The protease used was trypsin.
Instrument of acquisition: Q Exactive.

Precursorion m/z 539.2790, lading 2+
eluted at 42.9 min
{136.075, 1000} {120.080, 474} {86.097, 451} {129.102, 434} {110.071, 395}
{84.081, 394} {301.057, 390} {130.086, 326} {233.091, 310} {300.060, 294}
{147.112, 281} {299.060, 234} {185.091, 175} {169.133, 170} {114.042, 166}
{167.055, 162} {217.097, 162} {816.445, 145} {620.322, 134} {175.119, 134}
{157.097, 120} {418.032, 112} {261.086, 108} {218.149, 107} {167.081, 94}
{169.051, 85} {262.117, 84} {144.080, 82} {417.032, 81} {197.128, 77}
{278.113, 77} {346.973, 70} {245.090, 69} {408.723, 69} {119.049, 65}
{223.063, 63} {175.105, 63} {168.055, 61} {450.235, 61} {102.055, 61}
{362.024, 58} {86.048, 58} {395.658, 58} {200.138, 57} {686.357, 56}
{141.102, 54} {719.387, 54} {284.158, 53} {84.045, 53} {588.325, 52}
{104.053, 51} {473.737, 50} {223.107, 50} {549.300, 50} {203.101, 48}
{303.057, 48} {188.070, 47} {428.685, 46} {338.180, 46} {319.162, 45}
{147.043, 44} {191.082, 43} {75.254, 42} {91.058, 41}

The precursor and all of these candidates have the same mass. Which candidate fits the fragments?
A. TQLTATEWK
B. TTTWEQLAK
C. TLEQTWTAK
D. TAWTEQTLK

Chosen: B (TTTWEQLAK). Matching the b and y ions to the spectrum gives 1 for A, 4 for B, 2 for C and 2 for D.

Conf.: very strong
Peak identities:
mz,ion
84.045,imm. E-H2O
84.081,imm. K-NH3
86.097,imm. L/I
102.055,imm. E
129.102,y(1)-H2O
130.086,y(1)-NH3
147.112,y(1)
175.105,a(2)
185.091,b(2)-H2O
200.138,y(2)-H2O
203.101,b(2)
218.149,y(2)
588.325,y(5)